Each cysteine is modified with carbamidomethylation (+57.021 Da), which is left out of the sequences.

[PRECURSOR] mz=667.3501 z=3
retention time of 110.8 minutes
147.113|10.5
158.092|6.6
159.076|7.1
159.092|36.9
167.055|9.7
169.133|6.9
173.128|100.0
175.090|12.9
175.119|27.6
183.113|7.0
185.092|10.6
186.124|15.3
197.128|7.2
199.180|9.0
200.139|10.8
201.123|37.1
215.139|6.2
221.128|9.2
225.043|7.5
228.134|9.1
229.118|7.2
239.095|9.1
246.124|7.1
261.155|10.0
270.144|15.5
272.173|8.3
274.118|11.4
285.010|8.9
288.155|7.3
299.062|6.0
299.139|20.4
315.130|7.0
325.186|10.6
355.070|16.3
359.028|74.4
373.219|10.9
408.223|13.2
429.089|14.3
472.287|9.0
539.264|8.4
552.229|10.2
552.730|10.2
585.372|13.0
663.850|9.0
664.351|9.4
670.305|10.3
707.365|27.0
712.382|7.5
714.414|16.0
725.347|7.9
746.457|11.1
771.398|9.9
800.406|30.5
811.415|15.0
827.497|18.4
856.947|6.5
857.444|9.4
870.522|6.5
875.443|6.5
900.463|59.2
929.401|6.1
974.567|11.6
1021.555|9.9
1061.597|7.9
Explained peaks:
y1+ +R: 175.119
y6+: 771.398
y11++: 707.365
y12++ +W: 800.406
y13++ +L: 856.947
y14++ +S: 900.463
b2+ +TV: 201.123
b3+ +S: 288.155
b11++: 663.850
y1-NH3+: 158.092
b2-H2O+: 183.113
b3-H2O+: 270.144
a2+: 173.128
immonium W: 159.092
b11++ isotope: 664.351
y13++ isotope: 857.444
First choice: TVSLWSWVNRPQELER, fairly confident, 90%
Modified residues: none
Formula: C90H138N26O26
Calculated monoisotopic mass: 1999.0276 Da
Error: +0.5 ppm
Cleavages seen: 7 of 15
Protein match: Myotubularin-related protein 9 (mtmr9, A0A8C4GLT0)
Location: 454-469
Precursor neutral mass: 1999.028 Da
Order not shown by the fragments: T1-V2, S6-R10, Q12-E15

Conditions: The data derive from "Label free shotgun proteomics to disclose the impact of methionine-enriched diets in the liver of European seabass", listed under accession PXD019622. The sample originates from Dicentrarchus labrax. Liver protein extracted in urea/thiourea/CHAPS, 2-D cleanup, SP3 preparation, Trypsin/LysC digestion; nanoLC on 50 cm C18 EASY-Spray column coupled to Q Exactive, positive DDA top-10 HCD; TOP3 precursor-intensity label-free quantification. Recorded for this sample: material: liver; time: 85 days of feeding. Proteolytic enzyme: trypsin. Instrument used: Q Exactive.